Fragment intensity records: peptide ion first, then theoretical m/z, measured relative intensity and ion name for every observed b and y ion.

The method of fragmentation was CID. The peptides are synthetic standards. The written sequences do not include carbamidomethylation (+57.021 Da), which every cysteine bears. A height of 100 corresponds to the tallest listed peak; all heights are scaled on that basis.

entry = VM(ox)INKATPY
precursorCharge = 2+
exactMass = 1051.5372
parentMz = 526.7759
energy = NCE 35
#m/z	Intensity	Annotation
182.0812	1	y1
247.1111	10	b2
279.1339	93	y2
360.1952	3	b3
380.1816	6	y3
436.2390	8	b8^2
474.2381	1	b4
477.2417	2	y8^2
579.3137	1	y5
602.3331	2	b5
673.3702	5	b6
693.3566	6	y6
774.4178	100	b7
806.4407	22	y7

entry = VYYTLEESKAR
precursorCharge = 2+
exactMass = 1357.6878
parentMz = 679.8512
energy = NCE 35
#m/z	Intensity	Annotation
246.1561	6	y2
263.1390	16	b2
360.1878	2	y6^2
374.2510	8	y3
416.7298	5	y7^2
426.2024	8	b3
461.2831	26	y4
467.2536	13	y8^2
527.2500	9	b4
548.7853	100	y9^2
590.3256	34	y5
630.3170	41	y10^2
640.3341	8	b5
719.3682	70	y6
769.3767	3	b6
832.4523	41	y7
898.4193	3	b7
933.5000	70	y8
985.4513	1	b8
1096.5634	64	y9
1113.5463	3	b9
1184.5834	5	b10
1259.6266	3	y10

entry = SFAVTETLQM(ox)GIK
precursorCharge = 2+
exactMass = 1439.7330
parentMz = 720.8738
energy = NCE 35
#m/z	Intensity	Annotation
235.1077	13	b2
260.1969	2	y2
306.1448	27	b3
317.2183	11	y3
405.2133	22	b4
464.2537	30	y4
506.2609	12	b5
518.7708	6	y9^2
568.3050	6	y10^2
592.3123	52	y5
603.8235	16	y11^2
635.3035	15	b6
677.3578	2	y12^2
705.3964	28	y6
736.3512	6	b7
806.4440	49	y7
849.4352	14	b8
935.4866	40	y8
977.4938	10	b9
1036.5343	100	y9
1124.5293	12	b10
1135.6028	14	y10
1181.5507	5	b11
1206.6399	9	y11
1294.6348	46	b12

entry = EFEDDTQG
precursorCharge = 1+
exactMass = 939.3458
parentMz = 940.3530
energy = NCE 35
#m/z	Intensity	Annotation
305.1456	2	y3
406.1609	2	b3
420.1725	1	y4
521.1878	4	b4
535.1995	6	y5
636.2148	15	b5
664.2421	11	y6
737.2625	44	b6
811.3104	4	y7
865.3210	100	b7

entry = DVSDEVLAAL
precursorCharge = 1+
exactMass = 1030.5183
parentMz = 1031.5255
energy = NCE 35
#m/z	Intensity	Annotation
615.3712	2	y6
645.2726	4	b6
730.3981	3	y7
758.3567	9	b7
829.3938	38	b8
900.4309	100	b9

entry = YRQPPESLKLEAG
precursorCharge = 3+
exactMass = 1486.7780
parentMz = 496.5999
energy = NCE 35
#m/z	Intensity	Annotation
147.0764	3	y2
259.1526	4	y5^2
273.1452	12	b4^2
276.1190	3	y3
315.6947	6	y6^2
320.1717	6	b2
321.6715	19	b5^2
359.2107	18	y7^2
386.1928	69	b6^2
389.2031	10	y4
429.7089	21	b7^2
448.2303	61	b3
472.2584	75	y9^2
486.2509	15	b8^2
517.2980	31	y5
520.7848	19	y10^2
545.2831	15	b4
550.2984	21	b9^2
584.8140	12	y11^2
606.8404	21	b10^2
630.3821	28	y6
642.3358	16	b5
662.8646	27	y12^2
671.3617	54	b11^2
706.8802	100	b12^2
717.4141	49	y7
771.3784	13	b6
846.4567	9	y8
858.4105	3	b7
943.5095	3	y9
971.4945	3	b8

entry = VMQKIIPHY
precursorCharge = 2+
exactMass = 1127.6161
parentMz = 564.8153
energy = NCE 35
#m/z	Intensity	Annotation
182.0812	35	y1
231.1162	12	b2
265.1421	1	y4^2
319.1401	18	y2
321.6841	3	y5^2
357.2226	3	b6^2
359.1747	16	b3
385.7316	4	y6^2
405.7489	5	b7^2
416.1928	81	y3
449.7609	12	y7^2
474.2784	100	b8^2
487.2697	10	b4
515.2811	32	y8^2
529.2769	32	y4
600.3538	25	b5
642.3610	23	y5
713.4379	77	b6
770.4559	25	y6
810.4906	12	b7
898.5145	18	y7
947.5495	38	b8
1029.5551	1	y8

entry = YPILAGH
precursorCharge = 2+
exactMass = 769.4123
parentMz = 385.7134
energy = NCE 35
#m/z	Intensity	Annotation
156.0768	15	y1
199.1133	3	y4^2
213.0982	4	y2
255.6554	6	y5^2
261.1234	18	b2
284.1353	11	y3
304.1818	100	y6^2
374.2074	14	b3
397.2194	23	y4
487.2915	4	b4
510.3035	47	y5
558.3286	1	b5
607.3562	18	y6
615.3501	3	b6

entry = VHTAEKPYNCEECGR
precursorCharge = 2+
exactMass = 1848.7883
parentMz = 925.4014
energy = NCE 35
#m/z	Intensity	Annotation
338.1823	4	b3
392.1711	3	y3
409.2194	2	b4
520.7616	8	b9^2
521.2137	4	y4
538.2620	13	b5
650.2562	2	y5
656.7741	3	y10^2
666.3569	12	b6
756.8139	3	y12^2
807.3378	25	y13^2
810.2869	4	y6
875.8672	8	y14^2
1040.5160	1	b9
1087.3932	3	y8
1184.4459	100	y9
1312.5409	19	y10
1329.5892	2	b11
1441.5835	7	y11
1458.6318	2	b12
1512.6206	8	y12
1613.6682	6	y13

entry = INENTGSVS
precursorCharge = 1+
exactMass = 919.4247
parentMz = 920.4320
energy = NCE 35
#m/z	Intensity	Annotation
450.2195	3	y5
471.2198	4	b4
564.2624	4	y6
572.2675	6	b5
629.2889	4	b6
693.3050	7	y7
716.3210	10	b7
807.3479	1	y8
815.3893	100	b8

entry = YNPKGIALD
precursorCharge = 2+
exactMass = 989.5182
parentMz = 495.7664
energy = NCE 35
#m/z	Intensity	Annotation
247.1288	4	y2
278.1135	41	b2
318.1660	2	y3
357.2133	3	y7^2
414.2347	2	y8^2
429.2476	23	b8^2
616.3665	1	y6
673.3668	5	b6
713.4192	100	y7
744.4039	11	b7
827.4622	1	y8
857.4880	10	b8